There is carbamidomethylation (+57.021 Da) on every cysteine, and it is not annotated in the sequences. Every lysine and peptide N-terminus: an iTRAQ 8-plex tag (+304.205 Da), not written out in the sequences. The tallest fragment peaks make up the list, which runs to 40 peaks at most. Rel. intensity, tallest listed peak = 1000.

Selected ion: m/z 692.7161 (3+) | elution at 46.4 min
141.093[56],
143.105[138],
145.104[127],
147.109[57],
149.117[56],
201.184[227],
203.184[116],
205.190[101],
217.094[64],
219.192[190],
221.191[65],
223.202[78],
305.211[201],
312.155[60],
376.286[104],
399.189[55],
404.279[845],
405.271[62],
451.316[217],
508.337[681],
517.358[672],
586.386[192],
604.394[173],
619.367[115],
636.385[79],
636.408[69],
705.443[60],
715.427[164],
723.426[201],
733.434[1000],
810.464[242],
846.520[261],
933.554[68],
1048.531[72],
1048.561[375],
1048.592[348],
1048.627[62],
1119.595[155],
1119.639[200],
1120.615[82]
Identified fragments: 451.316 y1 +K, 508.337 y2 +G, 723.426 y4 +SQ, 810.464 y5 +S, 404.279 b1 +V, 517.358 b2 +I, 604.394 b3 +S, 733.434 b4 +E, 846.520 b5 +L, 933.554 b6 +S, 1048.592 b7 +D, 619.367 y3-NH3, 586.386 b3-H2O, 715.427 b4-H2O, 376.286 a1, 705.443 a4, 305.211 whole tag
Leading candidate: VISELSDAFSSQGK
Assignment confidence: 99%
Runners-up: none close
PTMs: only the fixed ones
Error: -4.6 ppm
Share of listed intensity explained: 69%
Cleavages seen: 11 of 13
Species: Felis catus
Stretches of unproven order: A8-F9, S11-Q12

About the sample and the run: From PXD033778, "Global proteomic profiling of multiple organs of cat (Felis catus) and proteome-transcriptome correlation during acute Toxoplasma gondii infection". The sample was taken from Felis catus. Recorded for this sample: time: 7 days post-infection. Proteolysis: trypsin. Instrument of acquisition: TripleTOF 5600.